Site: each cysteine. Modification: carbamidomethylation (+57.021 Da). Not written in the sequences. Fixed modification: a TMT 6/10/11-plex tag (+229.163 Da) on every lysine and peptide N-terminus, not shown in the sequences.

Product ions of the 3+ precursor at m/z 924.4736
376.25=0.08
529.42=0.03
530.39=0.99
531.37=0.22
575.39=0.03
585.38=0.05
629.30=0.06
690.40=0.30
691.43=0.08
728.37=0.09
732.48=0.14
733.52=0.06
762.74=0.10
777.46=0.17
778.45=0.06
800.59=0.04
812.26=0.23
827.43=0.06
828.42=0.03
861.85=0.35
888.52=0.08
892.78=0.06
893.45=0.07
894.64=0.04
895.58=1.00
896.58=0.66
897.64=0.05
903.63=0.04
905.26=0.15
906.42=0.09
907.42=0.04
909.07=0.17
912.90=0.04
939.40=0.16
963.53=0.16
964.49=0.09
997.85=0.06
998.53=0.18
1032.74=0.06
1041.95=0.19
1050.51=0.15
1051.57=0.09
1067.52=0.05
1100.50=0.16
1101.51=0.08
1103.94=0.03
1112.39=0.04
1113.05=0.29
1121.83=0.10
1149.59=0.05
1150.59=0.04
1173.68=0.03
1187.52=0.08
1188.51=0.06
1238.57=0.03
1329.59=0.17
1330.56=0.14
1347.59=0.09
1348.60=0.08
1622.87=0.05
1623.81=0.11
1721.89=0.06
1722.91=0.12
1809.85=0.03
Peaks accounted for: 376.25 is y1+ +K; 530.39 is y3+ +PG; 690.40 is y4+ +C; 777.46 is y5+ +S; 963.53 is y7+ +GE; 1050.51 is y8+ +S; 1149.59 is y9+ +V; 575.39 is y9++; 939.40 is y16++; 585.38 is b3+ +ELL; 732.48 is b4+ +F; 895.58 is b5+ +Y; 762.74 is b11++; 1622.87 is b12+ +V; 812.26 is b12++; 1721.89 is b13+ +V; 861.85 is b13++; 905.26 is b14++ +S; 1041.95 is b17++ +GES; 1121.83 is b18++ +C; 888.52 is y6-H2O+; 1032.74 is b17-H2O++; 531.37 is y3+ 13C; 691.43 is y4+ 13C; 733.52 is b4+ 13C; 778.45 is y5+ 13C; 896.58 is b5+ 13C; 964.49 is y7+ 13C; 1051.57 is y8+ 13C
Top hit: ELLFYPPSM[+15.9949]EAVVSGESCPGK 0.99
Modified residues: oxidation on M9 | Precursor error: +0.9 ppm | Neutral mass: 2770.399 Da | Residues the ladder does not order: E1-L3, P6-A11, G15-E16, P19-G20

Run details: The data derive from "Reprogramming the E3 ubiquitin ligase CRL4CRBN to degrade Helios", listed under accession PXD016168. Organism(s): Homo sapiens. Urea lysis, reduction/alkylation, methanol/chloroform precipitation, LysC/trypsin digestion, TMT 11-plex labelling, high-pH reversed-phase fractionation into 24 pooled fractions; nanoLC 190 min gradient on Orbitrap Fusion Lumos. Sample details: run type: fraction series; strain: Jurkat; material: cells; health: T-cell acute lymphoblastic leukemia cell line; time: 4 hours; tmt channels: vehicle (DMSO) x3, ALV1 1 µM, ALV2 1 µM; fraction: 7. Peptides were produced with trypsin as the protease. Peptides were fragmented with CID and the spectra were recorded on Orbitrap Fusion Lumos. MS2 resolution: low (0.5 m/z tolerance).